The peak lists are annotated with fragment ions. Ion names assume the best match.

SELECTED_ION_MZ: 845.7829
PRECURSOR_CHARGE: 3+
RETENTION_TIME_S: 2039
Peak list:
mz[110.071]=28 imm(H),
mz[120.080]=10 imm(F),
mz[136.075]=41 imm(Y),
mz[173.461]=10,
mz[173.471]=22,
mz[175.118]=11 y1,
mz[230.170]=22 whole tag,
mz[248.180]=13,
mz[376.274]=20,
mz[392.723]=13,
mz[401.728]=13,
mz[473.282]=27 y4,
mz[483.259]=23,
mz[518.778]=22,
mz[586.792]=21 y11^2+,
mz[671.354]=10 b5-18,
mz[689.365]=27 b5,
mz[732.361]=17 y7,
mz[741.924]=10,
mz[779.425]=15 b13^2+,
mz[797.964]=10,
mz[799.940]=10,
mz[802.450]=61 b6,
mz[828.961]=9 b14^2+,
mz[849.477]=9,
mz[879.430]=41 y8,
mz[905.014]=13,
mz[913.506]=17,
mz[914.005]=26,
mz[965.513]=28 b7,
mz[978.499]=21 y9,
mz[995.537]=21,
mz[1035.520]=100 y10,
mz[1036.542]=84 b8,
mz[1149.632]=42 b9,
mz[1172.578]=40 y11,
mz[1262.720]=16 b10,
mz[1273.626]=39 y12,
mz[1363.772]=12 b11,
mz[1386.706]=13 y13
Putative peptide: [+229.1629]-EGATTIYALITHGVFSGDAINR - 0.99
PTMs: a TMT 6/10/11-plex tag on the N-terminus | Chemical formula: C110[13C]4H180N29[15N]O35 | Mass error: -2.5 ppm | Explained intensity: 74% | Cleavages seen: 13 of 21 | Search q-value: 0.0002 | Species: Chaetomium thermophilum | Observed mass: 2534.327 Da | Stretches of unproven order: E1-T5, S16-D18, A19-N21

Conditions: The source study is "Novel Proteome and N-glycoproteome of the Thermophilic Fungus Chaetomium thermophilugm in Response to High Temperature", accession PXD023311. The sample analysed here came from Thermochaetoides thermophila. Conditions of this sample: strain: CGMCC 3.17990; material: mycelium; medium: CCM medium; time: 3 days growth; temperature: 30, 50 and 55 °C mixed in one TMT set; fraction: 3. The protease here was trypsin. MS instrument: Q Exactive Plus | fragmentation: HCD.